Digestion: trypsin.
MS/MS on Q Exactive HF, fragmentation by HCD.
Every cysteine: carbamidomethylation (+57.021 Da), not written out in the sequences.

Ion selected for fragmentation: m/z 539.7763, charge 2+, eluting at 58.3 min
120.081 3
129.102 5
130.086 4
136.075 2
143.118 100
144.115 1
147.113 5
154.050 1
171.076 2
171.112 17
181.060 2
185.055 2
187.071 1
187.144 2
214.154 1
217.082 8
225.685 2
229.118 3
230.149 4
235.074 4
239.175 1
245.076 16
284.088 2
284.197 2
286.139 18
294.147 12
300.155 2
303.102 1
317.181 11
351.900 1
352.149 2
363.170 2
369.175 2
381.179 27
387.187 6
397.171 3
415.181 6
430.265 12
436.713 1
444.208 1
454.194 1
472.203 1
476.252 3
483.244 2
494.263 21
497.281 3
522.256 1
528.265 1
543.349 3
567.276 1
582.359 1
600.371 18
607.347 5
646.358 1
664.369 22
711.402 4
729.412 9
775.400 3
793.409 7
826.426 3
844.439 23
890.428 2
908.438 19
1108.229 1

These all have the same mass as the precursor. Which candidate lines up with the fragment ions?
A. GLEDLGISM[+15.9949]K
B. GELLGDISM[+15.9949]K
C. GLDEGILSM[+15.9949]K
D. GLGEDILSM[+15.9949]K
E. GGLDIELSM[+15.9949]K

C - GLDEGILSM[+15.9949]K.

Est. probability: 0.99
Interpreted peaks:
- 129.102: y1-18
- 130.086: y1-17
- 143.118: a2
- 147.113: y1
- 171.112: b2
- 187.071: internal EG
- 217.082: internal DE-28
- 229.118: internal LD
- 230.149: y2-64
- 235.074: internal SM[+15.9949]
- 245.076: internal DE
- 284.197: internal GIL
- 286.139: b3
- 294.147: y2
- 300.155: internal EGI
- 317.181: y3-64
- 363.170: y3-18
- 381.179: y3
- 387.187: a4
- 397.171: b4-18
- 415.181: b4
- 430.265: y4-64
- 444.208: a5
- 454.194: b5-18
- 472.203: b5
- 476.252: y4-18
- 494.263: y4
- 543.349: y5-64
- 567.276: b6-18
- 600.371: y6-64
- 607.347: y5
- 646.358: y6-18
- 664.369: y6
- 729.412: y7-64
- 775.400: y7-18
- 793.409: y7
- 844.439: y8-64
- 890.428: y8-18
- 908.438: y8